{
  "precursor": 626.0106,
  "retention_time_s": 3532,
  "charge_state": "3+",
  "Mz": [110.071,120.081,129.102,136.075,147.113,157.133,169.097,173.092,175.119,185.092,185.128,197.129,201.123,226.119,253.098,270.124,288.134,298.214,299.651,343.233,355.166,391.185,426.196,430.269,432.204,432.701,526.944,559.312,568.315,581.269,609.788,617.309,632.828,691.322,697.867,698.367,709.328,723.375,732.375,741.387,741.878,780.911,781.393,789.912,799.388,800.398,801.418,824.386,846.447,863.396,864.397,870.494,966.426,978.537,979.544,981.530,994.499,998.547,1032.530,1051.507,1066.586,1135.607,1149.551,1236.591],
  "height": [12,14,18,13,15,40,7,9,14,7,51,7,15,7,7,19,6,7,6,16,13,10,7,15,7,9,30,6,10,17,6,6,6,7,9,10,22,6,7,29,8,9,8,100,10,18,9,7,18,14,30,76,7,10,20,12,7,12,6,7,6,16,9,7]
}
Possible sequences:
- ALLPSTSAHQPTLESPVK	99%
Formula: C83H138N22O27
Theoretical neutral mass: 1875.0102 Da
Explained intensity: 59%
Bond coverage: 11 of 17
Protein match: Nucleoporin autopeptidase (TGME49_259640, A0A125YI50)
Location: 1288-1305
Precursor neutral mass: 1875.010 Da
Residues the ladder does not order: A1-L2, T6-A8, P11-L13, P16-V17
Annotated peaks:
110.071: imm. H
129.102: y1-18
147.113: y1
157.133: a2
185.092: PS internal
185.128: b2
197.129: PV internal
226.119: QP internal
298.214: b3
343.233: y3
430.269: y4
526.944: y15(3+)
559.312: y5
568.315: y10(2+)
581.269: PSTSAH internal
697.867: y13(2+)
698.367: y13(2+) M+1
732.375: y14-18(2+)
741.387: y14(2+)
780.911: y15-18(2+)
781.393: y15-17(2+)
789.912: y15(2+)
846.447: y16(2+)
870.494: y8
981.530: y9-17
998.547: y9
1135.607: y10

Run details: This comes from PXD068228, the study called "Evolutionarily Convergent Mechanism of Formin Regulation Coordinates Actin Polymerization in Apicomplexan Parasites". The sample was taken from Toxoplasma gondii ME49. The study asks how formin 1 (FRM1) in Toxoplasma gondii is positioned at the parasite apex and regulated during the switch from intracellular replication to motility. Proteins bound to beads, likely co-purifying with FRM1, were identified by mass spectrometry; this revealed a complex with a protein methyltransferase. Sample details: strain: ME49; extract: in-gel tryptic digest. The peptides come from proteins digested with trypsin. The instrument used was Orbitrap Eclipse.